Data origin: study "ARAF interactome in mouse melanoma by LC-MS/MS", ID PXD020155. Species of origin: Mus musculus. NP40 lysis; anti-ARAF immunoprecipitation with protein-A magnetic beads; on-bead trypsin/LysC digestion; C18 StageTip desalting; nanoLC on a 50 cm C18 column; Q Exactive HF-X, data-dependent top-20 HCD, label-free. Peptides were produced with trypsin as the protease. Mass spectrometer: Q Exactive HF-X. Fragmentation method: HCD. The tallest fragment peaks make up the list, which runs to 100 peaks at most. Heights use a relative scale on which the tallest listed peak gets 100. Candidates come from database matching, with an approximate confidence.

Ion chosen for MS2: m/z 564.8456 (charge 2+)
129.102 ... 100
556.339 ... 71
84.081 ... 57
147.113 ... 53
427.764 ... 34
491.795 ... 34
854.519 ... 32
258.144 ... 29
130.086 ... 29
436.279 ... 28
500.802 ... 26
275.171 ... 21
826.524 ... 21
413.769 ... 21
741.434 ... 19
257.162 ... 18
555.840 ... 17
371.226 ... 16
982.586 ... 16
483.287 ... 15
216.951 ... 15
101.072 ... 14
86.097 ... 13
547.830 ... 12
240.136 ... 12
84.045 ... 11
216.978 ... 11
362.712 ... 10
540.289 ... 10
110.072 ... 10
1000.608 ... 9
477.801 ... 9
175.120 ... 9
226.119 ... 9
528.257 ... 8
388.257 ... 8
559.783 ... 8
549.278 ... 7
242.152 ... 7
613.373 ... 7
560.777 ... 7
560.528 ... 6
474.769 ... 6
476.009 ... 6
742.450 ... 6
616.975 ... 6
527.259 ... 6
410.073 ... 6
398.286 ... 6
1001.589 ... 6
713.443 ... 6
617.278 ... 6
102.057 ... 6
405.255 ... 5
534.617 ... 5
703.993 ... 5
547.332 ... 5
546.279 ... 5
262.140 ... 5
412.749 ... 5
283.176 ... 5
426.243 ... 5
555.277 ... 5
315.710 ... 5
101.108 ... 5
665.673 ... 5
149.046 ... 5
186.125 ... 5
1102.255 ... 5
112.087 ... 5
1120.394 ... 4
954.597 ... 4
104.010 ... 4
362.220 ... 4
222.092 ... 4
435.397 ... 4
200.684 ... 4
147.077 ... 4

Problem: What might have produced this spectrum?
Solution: KLRQSQLQK, probable, 85% / KLRQSQIQK, unlikely, 10%
Mass alone cannot separate the I and L versions.

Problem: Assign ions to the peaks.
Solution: 147.11 y1 +K; 275.17 y2 +Q; 388.26 y3 +L; 1000.61 y8; 500.80 y8^2+; 398.29 b3 +KLR; 613.37 b5 +QS; 741.43 b6 +Q; 371.23 b6^2+; 854.52 b7 +L; 427.76 b7^2+; 982.59 b8 +Q; 491.80 b8^2+; 129.10 y1-H2O; 130.09 y1-NH3; 257.16 y2-H2O; 258.14 y2-NH3; 362.22 b6-H2O^2+; 362.71 b6-NH3^2+; 483.29 b8-NH3^2+; 101.11 a1; 713.44 a6; 826.52 a7; 555.84 precursor-H2O^2+; 556.34 precursor-NH3^2+; 242.15 int(QL); 84.05 imm. Q-NH3; 84.08 imm. K-NH3; 86.10 imm. L/I; 101.07 imm. Q; 112.09 imm. R-NH3

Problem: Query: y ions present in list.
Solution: y1, y2, y3 and y8.

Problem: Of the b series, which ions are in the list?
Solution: b3, b5, b6, b7 and b8.